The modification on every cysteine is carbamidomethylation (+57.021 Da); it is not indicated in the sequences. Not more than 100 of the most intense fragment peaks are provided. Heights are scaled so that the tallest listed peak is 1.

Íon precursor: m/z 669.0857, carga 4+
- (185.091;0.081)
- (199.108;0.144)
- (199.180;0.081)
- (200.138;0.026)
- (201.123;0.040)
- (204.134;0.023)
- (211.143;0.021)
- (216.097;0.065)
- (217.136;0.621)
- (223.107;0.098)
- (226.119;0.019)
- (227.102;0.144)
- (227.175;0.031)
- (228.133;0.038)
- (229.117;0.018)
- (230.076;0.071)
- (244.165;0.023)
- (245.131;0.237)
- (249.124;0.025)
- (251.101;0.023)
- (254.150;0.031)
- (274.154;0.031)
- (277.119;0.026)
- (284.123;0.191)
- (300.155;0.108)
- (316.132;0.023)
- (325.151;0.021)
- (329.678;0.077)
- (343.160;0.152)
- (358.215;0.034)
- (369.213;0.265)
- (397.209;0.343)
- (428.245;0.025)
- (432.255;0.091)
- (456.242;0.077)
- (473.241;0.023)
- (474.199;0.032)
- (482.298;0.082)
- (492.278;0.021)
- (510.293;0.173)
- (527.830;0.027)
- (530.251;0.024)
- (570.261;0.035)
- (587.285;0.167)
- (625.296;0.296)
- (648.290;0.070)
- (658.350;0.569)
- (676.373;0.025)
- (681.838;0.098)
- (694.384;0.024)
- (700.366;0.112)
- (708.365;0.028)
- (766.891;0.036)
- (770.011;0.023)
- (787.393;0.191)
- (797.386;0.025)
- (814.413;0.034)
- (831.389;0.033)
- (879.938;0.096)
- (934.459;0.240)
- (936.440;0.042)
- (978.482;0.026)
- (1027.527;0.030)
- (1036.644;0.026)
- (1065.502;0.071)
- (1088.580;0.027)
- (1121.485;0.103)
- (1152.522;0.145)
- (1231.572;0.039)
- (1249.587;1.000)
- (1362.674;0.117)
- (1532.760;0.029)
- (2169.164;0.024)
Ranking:
* MLLDNINTPEGIIPSMFEPEREK (99%)
Chemical formula: C117H189N29O38S2; Theoretical neutral mass: 2672.3190 Da; Mass error: -2.0 ppm; Share of listed intensity explained: 84%; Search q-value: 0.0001; Observed mass: 2672.314 Da; Order not fixed by the main ion series: M1-L2, P9-E10, G11-I12, P19-E20, R21-K23
Labelled peaks:
432.255	y3
658.350	y5
329.678	y5++
787.393	y6
934.459	y7
1065.502	y8
1152.522	y9
1249.587	y10
625.296	y10++
1362.674	y11
681.838	y11++
1532.760	y13
766.891	y13++
879.938	y15++
245.131	b2
358.215	b3
473.241	b4
587.285	b5
700.366	b6
814.413	b7
1231.572	y10-H2O
978.482	y17-H2O++
570.261	b5-NH3
797.386	b7-NH3
217.136	a2
185.091	int PS
199.108	int TP
199.180	int LL-CO
200.138	int NI-CO
201.123	int LD-CO
211.143	int IP
216.097	int NT
227.102	int PE
227.175	int LL
228.133	int NI
229.117	int LD
230.076	int DN
249.124	int FE-CO
277.119	int FE
284.123	int PEG
300.155	int EGI
316.132	int PSM
343.160	int LDN
397.209	int PEGI
456.242	int LLDN
510.293	int PEGII

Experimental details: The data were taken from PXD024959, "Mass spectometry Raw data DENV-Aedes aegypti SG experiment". The study's record names Aedes aegypti and Dengue virus. The digest was prepared with trypsin.